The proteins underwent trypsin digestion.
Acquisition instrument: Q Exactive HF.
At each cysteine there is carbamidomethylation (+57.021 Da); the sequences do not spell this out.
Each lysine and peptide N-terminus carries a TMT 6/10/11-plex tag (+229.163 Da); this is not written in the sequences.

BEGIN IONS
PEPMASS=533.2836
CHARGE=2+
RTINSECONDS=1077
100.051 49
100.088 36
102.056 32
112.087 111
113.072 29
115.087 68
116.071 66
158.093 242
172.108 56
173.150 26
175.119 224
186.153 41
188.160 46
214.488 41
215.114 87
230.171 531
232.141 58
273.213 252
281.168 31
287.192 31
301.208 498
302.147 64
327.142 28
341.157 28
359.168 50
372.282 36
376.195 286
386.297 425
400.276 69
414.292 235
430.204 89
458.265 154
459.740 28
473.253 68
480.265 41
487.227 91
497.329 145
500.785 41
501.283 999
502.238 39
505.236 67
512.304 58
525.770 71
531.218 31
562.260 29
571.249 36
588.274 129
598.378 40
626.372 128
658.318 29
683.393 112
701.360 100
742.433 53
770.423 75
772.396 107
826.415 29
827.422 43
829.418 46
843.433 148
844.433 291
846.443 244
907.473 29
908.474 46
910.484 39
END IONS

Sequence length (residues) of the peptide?
8 residues.

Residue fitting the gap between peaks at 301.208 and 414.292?
The match is leucine or isoleucine (L/I): gap 113.084, residue mass 113.084.

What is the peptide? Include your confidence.
AIM[Oxidation]EGSGR, probability 0.99

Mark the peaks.
175.119: y1
232.141: y2
376.195: y4
505.236: y5
301.208: b1
414.292: b2
158.093: y1-NH3
215.114: y2-NH3
302.147: y3-NH3
359.168: y4-NH3
487.227: y5-H2O
588.274: y6-CH4SO
701.360: y7-CH4SO
497.329: b3-CH4SO
626.372: b4-CH4SO
683.393: b5-CH4SO
770.423: b6-CH4SO
273.213: a1
386.297: a2
501.283: precursor-CH4SO^2
102.056: imm. E
112.087: imm. R-NH3
230.171: cleaved tag

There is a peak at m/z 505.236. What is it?
m/z: 505.236 | Ion: y5 | Description: the last 5 residues (EGSGR), charge 1+

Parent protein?
Myosin-binding protein C, slow-type (Mybpc1, A0A571BEN1), residues 552 to 559.

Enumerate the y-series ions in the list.
y1, y2, y4 and y5.

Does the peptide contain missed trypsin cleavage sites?
None were missed.